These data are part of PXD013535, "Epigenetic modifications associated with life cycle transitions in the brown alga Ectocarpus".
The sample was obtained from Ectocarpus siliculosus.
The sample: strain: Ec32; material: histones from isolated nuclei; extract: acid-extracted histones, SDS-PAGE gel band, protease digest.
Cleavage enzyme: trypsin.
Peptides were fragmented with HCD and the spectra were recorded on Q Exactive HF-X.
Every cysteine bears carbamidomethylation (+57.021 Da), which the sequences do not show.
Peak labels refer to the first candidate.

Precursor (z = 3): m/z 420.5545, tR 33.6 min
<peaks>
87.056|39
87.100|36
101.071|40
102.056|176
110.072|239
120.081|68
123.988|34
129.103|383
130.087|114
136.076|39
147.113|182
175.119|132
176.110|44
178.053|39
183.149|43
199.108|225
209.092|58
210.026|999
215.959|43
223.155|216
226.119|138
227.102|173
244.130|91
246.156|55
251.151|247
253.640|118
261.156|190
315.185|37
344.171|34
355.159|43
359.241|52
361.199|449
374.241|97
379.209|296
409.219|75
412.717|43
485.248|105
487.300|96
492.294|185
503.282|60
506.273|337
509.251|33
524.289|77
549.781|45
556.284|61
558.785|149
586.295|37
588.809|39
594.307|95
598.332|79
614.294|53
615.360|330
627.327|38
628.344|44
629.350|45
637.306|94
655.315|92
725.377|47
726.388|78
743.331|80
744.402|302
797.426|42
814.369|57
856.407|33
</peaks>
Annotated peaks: y_1 175.119, y_3 409.219, y_4 506.273, y_4++ 253.640, b_6 655.315, b_6-H2O 637.306, a_1 101.071, Imm-F 120.081
Candidates:
1) QRPDGTVPSFR [probable]
PTMs: none
Elemental formula: C54H86N18O17
Backbone bonds with an ion: 4 of 10
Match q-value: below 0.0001
Taxon: Ectocarpus siliculosus
Looks chimeric with: HIQLAVRNDEELNK, charge 4, m/z 420.48; its peaks: y_1 147.113, b_2 251.151, y_2 261.156, y_3 374.241, b_3 379.209, b_4 492.294, y_4 503.282